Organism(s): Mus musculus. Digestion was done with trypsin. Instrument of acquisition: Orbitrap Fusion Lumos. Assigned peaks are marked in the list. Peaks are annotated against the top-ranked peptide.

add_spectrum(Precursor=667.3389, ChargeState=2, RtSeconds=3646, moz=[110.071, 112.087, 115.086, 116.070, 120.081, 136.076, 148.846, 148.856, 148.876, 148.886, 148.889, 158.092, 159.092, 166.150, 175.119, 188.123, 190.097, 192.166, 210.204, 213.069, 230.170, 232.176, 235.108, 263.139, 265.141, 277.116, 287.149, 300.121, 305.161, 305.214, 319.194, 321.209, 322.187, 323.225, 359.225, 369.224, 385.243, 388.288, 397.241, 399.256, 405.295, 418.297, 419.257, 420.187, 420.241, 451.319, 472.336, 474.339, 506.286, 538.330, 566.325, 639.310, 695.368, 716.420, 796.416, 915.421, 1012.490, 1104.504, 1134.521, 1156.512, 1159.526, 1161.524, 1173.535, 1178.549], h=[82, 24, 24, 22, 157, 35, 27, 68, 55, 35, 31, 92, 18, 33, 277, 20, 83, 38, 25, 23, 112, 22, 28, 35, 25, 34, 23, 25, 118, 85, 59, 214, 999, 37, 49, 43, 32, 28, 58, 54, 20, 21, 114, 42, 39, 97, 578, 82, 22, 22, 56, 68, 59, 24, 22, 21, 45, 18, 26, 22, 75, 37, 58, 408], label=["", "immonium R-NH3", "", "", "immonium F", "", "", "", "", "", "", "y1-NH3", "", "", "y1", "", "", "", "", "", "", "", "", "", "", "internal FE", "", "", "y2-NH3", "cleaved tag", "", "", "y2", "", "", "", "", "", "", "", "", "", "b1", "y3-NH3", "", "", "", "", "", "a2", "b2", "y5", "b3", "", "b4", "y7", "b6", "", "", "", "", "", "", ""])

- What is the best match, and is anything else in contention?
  {"[TMTpro]-NFETTDFR": 0.99}

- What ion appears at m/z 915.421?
  The ion y7 gives the peak at m/z 915.421; it corresponds to the last 7 residues (FETTDFR), charge 1+.